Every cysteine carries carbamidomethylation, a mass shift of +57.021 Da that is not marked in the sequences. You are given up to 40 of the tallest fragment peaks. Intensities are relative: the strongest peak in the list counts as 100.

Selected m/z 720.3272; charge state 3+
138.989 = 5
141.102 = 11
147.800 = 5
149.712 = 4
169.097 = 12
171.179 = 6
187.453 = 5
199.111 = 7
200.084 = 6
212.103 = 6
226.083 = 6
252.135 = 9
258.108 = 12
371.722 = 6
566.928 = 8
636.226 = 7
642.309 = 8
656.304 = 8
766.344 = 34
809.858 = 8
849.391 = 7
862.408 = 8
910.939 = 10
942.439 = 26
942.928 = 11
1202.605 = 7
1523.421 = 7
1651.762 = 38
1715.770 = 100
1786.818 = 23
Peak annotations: 141.102 (int PA-CO) | 169.097 (int PA) | 258.108 (b3-H2O) | 766.344 (y14^2) | 809.858 (y15^2) | 849.391 (y16-H2O^2) | 942.439 (y18^2) | 1651.762 (y16-CH4SO) | 1715.770 (y16) | 1786.818 (y17)
Possible identities:
- SSTPAPSPQHTTDSNSAQM(+15.99)AK - 90%
Molecular formula: C86H139N27O36S; Calculated monoisotopic mass: 2157.9597 Da; Error: +0.0 ppm; Matched intensity: 66%; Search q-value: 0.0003; Neutral mass: 2157.960 Da; Residues the ladder does not order: S1-T3, P8-K21

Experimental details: Species listed for the study: Spodoptera frugiperda and Trichoplusia ni. Recorded for this sample: strain: High Five; material: cells; extract: tryptic peptides, high pH reversed-phase prefractionated; method: MaxQuant Andromeda peak list, HCD FTMS. Digest: trypsin. The peak lists were processed by MaxQuant, which moves fragments of known charge to their 1+ m/z.